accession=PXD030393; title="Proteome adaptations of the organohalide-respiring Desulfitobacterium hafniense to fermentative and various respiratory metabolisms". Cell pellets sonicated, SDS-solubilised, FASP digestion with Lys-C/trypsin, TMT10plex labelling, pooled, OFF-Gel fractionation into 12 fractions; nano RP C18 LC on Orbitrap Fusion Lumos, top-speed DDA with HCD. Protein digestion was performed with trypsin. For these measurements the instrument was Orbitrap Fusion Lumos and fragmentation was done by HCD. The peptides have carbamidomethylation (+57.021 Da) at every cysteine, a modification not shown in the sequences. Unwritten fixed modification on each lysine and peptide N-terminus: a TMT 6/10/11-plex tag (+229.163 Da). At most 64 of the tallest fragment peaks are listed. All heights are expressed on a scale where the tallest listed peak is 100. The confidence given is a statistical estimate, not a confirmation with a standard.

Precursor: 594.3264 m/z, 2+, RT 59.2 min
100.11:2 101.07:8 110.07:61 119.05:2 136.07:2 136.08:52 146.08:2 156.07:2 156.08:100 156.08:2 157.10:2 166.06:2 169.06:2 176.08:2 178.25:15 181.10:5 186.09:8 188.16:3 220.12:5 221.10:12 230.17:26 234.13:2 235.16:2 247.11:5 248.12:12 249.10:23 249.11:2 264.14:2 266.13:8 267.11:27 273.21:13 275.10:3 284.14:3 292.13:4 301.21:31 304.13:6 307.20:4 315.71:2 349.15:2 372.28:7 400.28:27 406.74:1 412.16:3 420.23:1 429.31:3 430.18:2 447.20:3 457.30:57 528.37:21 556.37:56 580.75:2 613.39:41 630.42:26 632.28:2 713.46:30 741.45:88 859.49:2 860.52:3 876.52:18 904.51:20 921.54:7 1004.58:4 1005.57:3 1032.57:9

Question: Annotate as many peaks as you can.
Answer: immonium Q 101.07 | immonium H 110.07 | immonium Y 136.08 | y1 156.08 | int. VG 157.10 | int. GQ 186.09 | whole tag 230.17 | int. QY-CO 264.14 | y2-H2O 266.13 | y2-NH3 267.11 | a1 273.21 | y2 284.14 | int. QY 292.13 | b1 301.21 | int. GQY 349.15 | a2 372.28 | b2 400.28 | a3 429.31 | y3-NH3 430.18 | y3 447.20 | b3 457.30 | a4 528.37 | b4 556.37 | b5 613.39 | y5 632.28 | a6 713.46 | b6 741.45 | a7 876.52 | b7 904.51 | a8 1004.58 | b8 1032.57

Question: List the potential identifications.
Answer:
- AVGVGQYQH | 99%

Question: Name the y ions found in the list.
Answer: y1, y2, y3 and y5.

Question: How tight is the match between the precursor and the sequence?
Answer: The calculated value is m/z 594.3222, and the resulting error is +7.1 ppm.